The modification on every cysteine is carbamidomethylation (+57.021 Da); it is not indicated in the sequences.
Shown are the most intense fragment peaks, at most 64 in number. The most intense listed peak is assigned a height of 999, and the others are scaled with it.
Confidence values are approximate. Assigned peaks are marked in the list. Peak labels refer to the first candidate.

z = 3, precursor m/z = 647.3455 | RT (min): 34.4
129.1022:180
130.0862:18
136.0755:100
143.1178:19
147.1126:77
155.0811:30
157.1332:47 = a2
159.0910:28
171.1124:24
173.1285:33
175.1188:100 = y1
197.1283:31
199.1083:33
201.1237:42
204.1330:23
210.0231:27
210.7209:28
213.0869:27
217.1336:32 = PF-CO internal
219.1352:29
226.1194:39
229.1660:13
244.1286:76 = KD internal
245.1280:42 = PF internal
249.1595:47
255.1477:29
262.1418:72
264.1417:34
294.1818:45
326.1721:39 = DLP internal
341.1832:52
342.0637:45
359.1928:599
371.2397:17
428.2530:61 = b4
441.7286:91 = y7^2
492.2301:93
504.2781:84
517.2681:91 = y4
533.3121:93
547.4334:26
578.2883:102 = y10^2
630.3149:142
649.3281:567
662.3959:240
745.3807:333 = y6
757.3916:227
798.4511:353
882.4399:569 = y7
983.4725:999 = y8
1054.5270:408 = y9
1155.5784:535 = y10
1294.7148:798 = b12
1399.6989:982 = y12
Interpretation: ALKDLPFTATHVEENVR (99%)
Molecular formula: C86H138N24O27
Calculated monoisotopic mass: 1939.0163 Da
Bonds covered: 10 of 16
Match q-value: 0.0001
Organism: Chlamydomonas reinhardtii

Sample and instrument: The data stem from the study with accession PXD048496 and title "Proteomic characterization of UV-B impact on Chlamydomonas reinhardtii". The sample is from Chlamydomonas reinhardtii. Conditions of this sample: material: cells, membrane-enriched pellet; treatment: UV-B; time: 16 h; medium: High Salt Medium. Proteolytic enzyme: trypsin. Acquisition was done on Q Exactive HF.